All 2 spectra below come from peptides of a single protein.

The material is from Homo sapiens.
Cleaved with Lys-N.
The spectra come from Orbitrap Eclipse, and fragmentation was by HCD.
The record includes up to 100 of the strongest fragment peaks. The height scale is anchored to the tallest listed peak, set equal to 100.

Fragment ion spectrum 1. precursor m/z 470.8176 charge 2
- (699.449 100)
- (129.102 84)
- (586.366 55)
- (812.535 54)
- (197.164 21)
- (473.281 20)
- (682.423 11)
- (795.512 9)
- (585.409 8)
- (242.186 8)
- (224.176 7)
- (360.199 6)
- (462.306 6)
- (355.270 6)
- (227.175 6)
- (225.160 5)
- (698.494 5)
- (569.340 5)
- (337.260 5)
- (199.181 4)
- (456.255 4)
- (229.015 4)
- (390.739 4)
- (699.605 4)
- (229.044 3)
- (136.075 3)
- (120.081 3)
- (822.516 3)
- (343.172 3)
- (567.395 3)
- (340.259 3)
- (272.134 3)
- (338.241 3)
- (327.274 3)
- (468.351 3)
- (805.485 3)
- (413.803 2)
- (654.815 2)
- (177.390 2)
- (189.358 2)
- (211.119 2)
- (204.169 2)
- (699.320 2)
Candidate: KLILIARN (99%)
Labelled peaks: internal LI-28 = 199.181, b2-18 = 224.176, b2-17 = 225.160, internal LI = 227.175, b2 = 242.186, y2-17 = 272.134, a3 = 327.274, b3-18 = 337.260, b3-17 = 338.241, internal LIL = 340.259, y3-17 = 343.172, b3 = 355.270, y3 = 360.199, y4-17 = 456.255, precursor-17(2+) = 462.306, b4 = 468.351, y4 = 473.281, y5-17 = 569.340, y5 = 586.366, y6-17 = 682.423, y6 = 699.449, y7-17 = 795.512, y7 = 812.535

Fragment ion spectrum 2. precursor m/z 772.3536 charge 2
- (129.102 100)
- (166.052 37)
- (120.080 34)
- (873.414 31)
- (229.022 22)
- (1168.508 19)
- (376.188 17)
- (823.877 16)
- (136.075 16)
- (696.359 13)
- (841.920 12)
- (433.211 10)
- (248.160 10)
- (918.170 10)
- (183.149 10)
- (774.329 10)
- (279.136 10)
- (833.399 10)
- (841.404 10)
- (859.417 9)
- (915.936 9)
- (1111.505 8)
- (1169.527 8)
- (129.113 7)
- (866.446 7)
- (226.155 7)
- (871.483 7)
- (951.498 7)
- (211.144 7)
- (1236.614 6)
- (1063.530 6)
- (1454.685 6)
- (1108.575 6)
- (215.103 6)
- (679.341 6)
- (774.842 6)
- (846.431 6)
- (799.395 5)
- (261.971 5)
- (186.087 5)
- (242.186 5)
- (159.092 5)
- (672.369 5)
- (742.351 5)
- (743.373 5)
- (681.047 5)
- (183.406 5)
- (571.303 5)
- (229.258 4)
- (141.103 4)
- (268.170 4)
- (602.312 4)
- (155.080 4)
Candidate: KVDVEFDYDGPLM[Oxidation] (99%)
Labelled peaks: F immonium = 120.080, Y immonium = 136.075, y1 = 166.052, b2-17 = 211.144, y2 = 279.136, y3 = 376.188, y4 = 433.211, b5 = 571.303, b7 = 833.399, b10 = 1168.508

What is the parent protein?
4-aminobutyrate aminotransferase, mitochondrial (ABAT, P80404).

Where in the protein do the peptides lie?
KVDVEFDYDGPLM (34-46), KLILIARN (452-459).

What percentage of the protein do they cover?
The peptides include 21 of the 500 residues of the protein (4%).